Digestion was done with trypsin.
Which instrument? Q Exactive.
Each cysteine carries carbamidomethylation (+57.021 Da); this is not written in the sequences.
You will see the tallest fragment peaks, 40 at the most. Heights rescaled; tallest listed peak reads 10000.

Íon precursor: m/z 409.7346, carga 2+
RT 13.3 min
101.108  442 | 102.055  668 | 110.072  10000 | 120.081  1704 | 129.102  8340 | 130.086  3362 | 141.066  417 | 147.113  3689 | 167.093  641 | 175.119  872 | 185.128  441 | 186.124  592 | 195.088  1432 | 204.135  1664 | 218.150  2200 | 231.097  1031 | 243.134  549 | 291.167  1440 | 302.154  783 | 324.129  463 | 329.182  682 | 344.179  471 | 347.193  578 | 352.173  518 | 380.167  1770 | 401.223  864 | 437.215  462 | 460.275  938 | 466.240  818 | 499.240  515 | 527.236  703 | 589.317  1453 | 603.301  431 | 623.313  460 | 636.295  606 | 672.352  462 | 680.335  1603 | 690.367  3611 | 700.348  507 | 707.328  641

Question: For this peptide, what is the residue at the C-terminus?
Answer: K (lysine).

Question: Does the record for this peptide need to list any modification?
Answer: Modifications to report: none.

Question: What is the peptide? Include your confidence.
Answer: KTELEAK
Certainty: near certain

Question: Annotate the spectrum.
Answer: [(101.108, "a1"), (102.055, "Imm-E"), (129.102, "y1-18"), (130.086, "y1-17"), (147.113, "y1"), (218.150, "y2"), (329.182, "y3-18"), (344.179, "int. TEL"), (347.193, "y3"), (401.223, "parent-17^2+"), (460.275, "y4"), (589.317, "y5"), (672.352, "b6"), (690.367, "y6")]
Apparently also in the isolation window: HGGGAFSGK (2+, m/z 409.20): b2 195.088, y2 204.135, y3 291.167, b5 380.167, b6 527.236, y7 623.313, y8 680.335